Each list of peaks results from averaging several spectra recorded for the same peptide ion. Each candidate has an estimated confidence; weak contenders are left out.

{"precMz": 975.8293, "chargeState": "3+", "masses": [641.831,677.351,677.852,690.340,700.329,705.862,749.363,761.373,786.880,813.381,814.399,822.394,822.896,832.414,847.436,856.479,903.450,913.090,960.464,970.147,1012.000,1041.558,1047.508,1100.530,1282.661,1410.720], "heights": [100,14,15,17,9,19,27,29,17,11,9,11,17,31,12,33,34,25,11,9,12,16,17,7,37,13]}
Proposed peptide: M[Oxidation]TVTQLAAAGSAGGPSVGAPGSGGAPVADVSLR (0.90)
PTMs: oxidation on M1; Elemental formula: C122H205N37O44S; Calculated mass: 2924.4662 Da; Bonds covered: 12 of 32; Order taken from the database: M1-L6, A12-G14, P15-V17, P20-S22, G23-A25, P26-R33
Assigned peaks: y14²⁺ = 641.831 | y15²⁺ = 677.351 | y15²⁺ 13C = 677.852 | b6 = 690.340 | y16²⁺ = 705.862 | b7 = 761.373 | b8-H2O = 814.399 | b8 = 832.414 | y19²⁺ = 847.436 | y8 = 856.479 | b9 = 903.450 | b10 = 960.464 | prec-NH3³⁺ = 970.147 | y24²⁺ = 1012.000 | y11 = 1041.558 | b11 = 1047.508 | b12-H2O = 1100.530 | y14 = 1282.661 | y16 = 1410.720

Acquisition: This sample is of Zea mays origin. Ion dissociation was performed by CID.